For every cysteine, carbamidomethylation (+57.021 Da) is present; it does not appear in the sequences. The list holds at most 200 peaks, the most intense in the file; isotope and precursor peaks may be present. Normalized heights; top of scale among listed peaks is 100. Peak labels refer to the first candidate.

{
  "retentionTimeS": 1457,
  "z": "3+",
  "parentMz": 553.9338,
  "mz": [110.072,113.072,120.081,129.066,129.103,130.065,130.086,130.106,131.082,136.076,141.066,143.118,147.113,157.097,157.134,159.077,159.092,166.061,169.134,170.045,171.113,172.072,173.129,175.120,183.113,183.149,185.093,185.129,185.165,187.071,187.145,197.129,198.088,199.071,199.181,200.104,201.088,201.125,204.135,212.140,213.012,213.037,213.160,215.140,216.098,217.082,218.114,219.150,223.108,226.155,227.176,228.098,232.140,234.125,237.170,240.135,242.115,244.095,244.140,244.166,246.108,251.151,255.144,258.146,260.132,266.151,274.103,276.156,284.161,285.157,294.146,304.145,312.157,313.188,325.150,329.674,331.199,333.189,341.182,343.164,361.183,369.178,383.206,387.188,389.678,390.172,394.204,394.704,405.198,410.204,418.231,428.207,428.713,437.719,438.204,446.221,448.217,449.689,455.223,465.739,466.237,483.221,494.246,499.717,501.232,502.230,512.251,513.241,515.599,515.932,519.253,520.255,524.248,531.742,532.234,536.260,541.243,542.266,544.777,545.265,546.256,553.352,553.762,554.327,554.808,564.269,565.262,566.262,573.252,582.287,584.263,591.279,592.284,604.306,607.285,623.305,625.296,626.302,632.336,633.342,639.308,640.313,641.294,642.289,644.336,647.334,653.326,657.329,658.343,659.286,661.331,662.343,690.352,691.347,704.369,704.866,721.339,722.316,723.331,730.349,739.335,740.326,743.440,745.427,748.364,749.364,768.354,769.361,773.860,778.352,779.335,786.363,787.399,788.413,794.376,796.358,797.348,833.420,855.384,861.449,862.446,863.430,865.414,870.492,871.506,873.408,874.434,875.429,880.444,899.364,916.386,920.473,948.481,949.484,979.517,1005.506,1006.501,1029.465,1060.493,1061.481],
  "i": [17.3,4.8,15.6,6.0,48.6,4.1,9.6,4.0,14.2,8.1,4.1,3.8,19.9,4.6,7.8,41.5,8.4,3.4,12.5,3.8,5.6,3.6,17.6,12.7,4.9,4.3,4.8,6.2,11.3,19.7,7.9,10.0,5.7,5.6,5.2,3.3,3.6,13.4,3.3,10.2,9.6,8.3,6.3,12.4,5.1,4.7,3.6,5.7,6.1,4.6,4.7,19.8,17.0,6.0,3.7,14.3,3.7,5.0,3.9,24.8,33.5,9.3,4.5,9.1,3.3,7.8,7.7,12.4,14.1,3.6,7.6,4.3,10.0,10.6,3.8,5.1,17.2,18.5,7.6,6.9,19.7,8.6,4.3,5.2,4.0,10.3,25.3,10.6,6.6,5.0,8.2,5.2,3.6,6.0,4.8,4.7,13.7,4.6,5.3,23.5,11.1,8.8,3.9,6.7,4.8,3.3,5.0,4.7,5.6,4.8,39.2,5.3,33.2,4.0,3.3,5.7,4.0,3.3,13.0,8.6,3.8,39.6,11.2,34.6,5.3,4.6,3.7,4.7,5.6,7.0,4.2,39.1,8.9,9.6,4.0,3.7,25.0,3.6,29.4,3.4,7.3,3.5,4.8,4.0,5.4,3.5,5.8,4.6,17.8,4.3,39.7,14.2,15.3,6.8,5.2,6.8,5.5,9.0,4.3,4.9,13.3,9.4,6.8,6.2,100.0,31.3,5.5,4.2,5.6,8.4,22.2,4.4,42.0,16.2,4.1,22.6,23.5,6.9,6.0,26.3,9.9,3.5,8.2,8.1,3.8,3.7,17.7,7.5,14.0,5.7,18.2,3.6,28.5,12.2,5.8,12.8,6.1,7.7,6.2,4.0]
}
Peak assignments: 129.103: y1-H2O; 130.086: y1-NH3; 130.106: y1-H2O M+1; 147.113: y1; 159.092: W immonium; 240.135: b2-H2O; 242.115: b4-H2O 2+; 258.146: b2; 276.156: y2; 387.188: y3-H2O; 394.204: y6 2+; 394.704: y6 2+ M+1; 405.198: y3; 437.719: y7 2+; 483.221: b4-H2O; 501.232: b4; 502.230: b4 M+1; 582.287: b5-H2O; 591.279: y4; 592.284: y4 M+1; 639.308: b6-H2O; 640.313: b6-H2O M+1; 690.352: y5; 768.354: b7-H2O; 769.361: b7-H2O M+1; 786.363: b7; 787.399: y6; 855.384: b8-H2O; 874.434: y7; 875.429: y7 M+1; 1060.493: y9
Sequences that fit: {"EKNEVGESPVWEEK": 0.99}
Modified residues: none | Calculated mass: 1658.7788 Da | Error: +0.5 ppm | Matched intensity: 18% | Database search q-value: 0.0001 | Protein match: Regucalcin (rgn, Q6TLF6) | Protein positions: 12-25 | Species: Danio rerio | Neutral mass: 1658.780 Da | Stretches of unproven order: E1-K2, N3-E4, G6-E7

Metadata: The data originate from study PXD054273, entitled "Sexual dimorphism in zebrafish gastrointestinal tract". Species: Danio rerio. Conditions of this sample: material: gastrointestinal tract. The digestion used trypsin. Acquisition: HCD on Q Exactive HF.